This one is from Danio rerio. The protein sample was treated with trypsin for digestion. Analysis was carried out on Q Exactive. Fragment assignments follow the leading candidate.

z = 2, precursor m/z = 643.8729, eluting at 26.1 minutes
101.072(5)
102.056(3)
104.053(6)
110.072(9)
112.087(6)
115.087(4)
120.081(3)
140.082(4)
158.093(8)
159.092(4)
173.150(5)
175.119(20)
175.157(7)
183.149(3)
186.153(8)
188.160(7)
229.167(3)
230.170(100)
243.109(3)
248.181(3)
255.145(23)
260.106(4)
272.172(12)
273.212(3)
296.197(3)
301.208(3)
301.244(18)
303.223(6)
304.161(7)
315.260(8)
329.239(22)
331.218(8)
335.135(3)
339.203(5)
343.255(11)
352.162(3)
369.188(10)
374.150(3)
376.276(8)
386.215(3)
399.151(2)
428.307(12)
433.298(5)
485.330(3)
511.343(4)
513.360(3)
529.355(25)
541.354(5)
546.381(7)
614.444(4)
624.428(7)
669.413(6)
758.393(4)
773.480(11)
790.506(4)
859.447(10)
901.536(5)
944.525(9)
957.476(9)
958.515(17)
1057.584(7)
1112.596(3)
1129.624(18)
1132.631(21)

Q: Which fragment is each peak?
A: 101.072 immonium Q | 104.053 immonium M | 112.087 immonium R-NH3 | 158.093 y(1)-NH3 | 175.119 y(1) | 230.170 whole tag | 255.145 y(2)-NH3 | 272.172 y(2) | 301.244 a(1) | 329.239 b(1) | 369.188 y(3)-NH3 | 374.150 internal MQN | 386.215 y(3) | 428.307 b(2) | 511.343 b(3)-H2O | 529.355 b(3) | 624.428 b(4)-H2O | 758.393 y(6) | 773.480 b(5) | 859.447 y(7) | 901.536 b(6) | 958.515 y(8)

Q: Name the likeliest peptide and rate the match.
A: (tmt)-VVTIMQNPR (0.99)

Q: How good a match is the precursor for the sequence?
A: Theory gives m/z 643.8762; the error is then -5.2 ppm.

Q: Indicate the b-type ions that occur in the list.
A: b1, b2, b3, b5 and b6.